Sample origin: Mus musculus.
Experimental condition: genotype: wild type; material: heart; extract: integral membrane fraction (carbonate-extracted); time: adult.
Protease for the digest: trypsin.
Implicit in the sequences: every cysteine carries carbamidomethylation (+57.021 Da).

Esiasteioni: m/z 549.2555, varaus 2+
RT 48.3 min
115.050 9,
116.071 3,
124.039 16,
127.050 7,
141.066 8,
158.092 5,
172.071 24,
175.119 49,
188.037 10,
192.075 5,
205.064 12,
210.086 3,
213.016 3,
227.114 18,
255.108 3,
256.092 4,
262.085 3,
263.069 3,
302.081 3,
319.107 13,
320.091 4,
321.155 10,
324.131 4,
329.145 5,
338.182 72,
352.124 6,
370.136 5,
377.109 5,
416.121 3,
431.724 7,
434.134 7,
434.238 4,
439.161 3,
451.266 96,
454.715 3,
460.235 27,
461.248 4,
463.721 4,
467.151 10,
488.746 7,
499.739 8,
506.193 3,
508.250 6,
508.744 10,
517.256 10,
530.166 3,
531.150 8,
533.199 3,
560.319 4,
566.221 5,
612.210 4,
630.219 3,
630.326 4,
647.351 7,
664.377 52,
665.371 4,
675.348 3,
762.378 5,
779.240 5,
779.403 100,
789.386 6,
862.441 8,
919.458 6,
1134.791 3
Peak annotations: 115.050 is b2, 158.092 is y1-NH3, 172.071 is b3, 175.119 is y1, 205.064 is internal-GM(+15.99), 255.108 is b4-CH4SO, 262.085 is internal-GGM(+15.99), 263.069 is internal-M(+15.99)D, 319.107 is b4, 320.091 is internal-GM(+15.99)D, 321.155 is y2-NH3, 329.145 is internal-DNV, 338.182 is y2, 370.136 is b5-CH4SO, 377.109 is internal-M(+15.99)DN, 416.121 is b5-H2O, 431.724 is y7-CH4SO²⁺, 434.134 is b5, 434.238 is y3-NH3, 451.266 is y3, 454.715 is y7-H2O²⁺, 463.721 is y7²⁺, 517.256 is prec-CH4SO²⁺, 530.166 is b6-H2O, 531.150 is b6-NH3, 630.219 is b7-NH3, 647.351 is y5-NH3, 664.377 is y5, 762.378 is y6-NH3, 779.403 is y6, 862.441 is y7-CH4SO, 919.458 is y8-CH4SO
Call: GGGM(+15.99)DNVLYR (prob. 99%)
PTMs: oxidation on M4
Theoretical neutral mass: 1096.4971 Da
Precursor mass error: -0.6 ppm
Explained intensity: 72%
Species: Mus musculus
Measured neutral mass: 1096.496 Da